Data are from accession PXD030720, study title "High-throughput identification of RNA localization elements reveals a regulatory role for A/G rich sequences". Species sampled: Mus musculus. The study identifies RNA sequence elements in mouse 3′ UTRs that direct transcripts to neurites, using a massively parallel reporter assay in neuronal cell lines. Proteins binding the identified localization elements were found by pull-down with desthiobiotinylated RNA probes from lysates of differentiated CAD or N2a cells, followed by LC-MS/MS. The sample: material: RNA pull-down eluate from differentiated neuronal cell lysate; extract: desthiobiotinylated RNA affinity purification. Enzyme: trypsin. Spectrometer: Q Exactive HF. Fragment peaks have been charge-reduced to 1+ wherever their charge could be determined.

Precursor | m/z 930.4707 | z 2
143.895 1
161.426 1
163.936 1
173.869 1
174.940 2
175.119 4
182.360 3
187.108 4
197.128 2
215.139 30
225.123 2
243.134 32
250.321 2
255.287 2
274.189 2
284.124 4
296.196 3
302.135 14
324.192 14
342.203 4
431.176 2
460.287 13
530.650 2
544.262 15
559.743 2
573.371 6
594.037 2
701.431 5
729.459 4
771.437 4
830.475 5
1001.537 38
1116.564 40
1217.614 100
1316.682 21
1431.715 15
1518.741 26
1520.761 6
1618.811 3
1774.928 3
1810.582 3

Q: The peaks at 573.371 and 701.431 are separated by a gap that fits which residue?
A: A difference of 128.060 is observed; it matches glutamine (Q), residue mass 128.059.

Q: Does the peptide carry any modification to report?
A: No, none.

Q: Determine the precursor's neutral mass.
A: The value is 1858.927 Da, the product of (m/z − 1.00728) and 2.

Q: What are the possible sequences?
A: EIVSDVTDGNEQLSVVR
Confidence: very strong
Lower-ranked matches: none close

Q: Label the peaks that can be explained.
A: y1+ 175.119; internal VS 187.108; a2+ 215.139; b2-H2O+ 225.123; b2+ 243.134; y2+ 274.189; internal VSD-H2O 284.124; internal VSD 302.135; b3-H2O+ 324.192; b3+ 342.203; internal DVTD 431.176; y4+ 460.287; b5+ 544.262; y5+ 573.371; y6+ 701.431; y7+ 830.475; y9+ 1001.537; y10+ 1116.564; y11+ 1217.614; y12+ 1316.682; y13+ 1431.715; y14+ 1518.741

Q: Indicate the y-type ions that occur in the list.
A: y1, y2, y4, y5, y6, y7, y9, y10, y11, y12, y13 and y14.

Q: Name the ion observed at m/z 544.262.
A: For m/z 544.262, the assignment is b5+: the first 5 residues (EIVSD), charge 1+.

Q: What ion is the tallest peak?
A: m/z 1217.614 represents y11+, namely the last 11 residues (TDGNEQLSVVR), charge 1+.